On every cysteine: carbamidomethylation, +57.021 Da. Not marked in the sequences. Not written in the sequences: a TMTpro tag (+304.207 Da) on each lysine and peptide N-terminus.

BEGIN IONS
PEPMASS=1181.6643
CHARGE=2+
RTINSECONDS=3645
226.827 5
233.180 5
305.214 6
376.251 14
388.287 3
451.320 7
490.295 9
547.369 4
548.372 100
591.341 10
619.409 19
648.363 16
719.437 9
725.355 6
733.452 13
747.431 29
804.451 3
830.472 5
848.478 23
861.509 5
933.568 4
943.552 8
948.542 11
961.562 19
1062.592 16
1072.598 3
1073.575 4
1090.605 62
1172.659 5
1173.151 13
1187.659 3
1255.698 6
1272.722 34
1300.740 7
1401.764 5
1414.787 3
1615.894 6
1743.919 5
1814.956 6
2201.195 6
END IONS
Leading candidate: ANTGVTLEPINSQNAPK [0.99]
Modified residues: only the fixed ones; Elemental formula: C90[13C]14H174N24[15N]4O33; Monoisotopic mass: 2361.3149 Da; Precursor error: -0.4 ppm; Residues the ladder does not order: none
Labelled peaks: 305.214: cleaved tag, 376.251: b1, 451.320: y1, 490.295: b2, 548.372: y2, 591.341: b3, 619.409: y3, 648.363: b4, 719.437: a5, 733.452: y4, 747.431: b5, 830.472: b6-H2O, 848.478: b6, 861.509: y5, 933.568: a7, 943.552: b7-H2O, 948.542: y6, 961.562: b7, 1062.592: y7, 1072.598: b8-H2O, 1073.575: b8-NH3, 1090.605: b8, 1172.659: parent-H2O^2+, 1173.151: parent-NH3^2+, 1187.659: b9, 1255.698: y9-NH3, 1272.722: y9, 1300.740: b10, 1401.764: y10, 1414.787: b11, 1615.894: y12, 1743.919: b14, 1814.956: b15

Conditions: Digestion of the proteins employed trypsin. The peptides were measured on Orbitrap Fusion Lumos.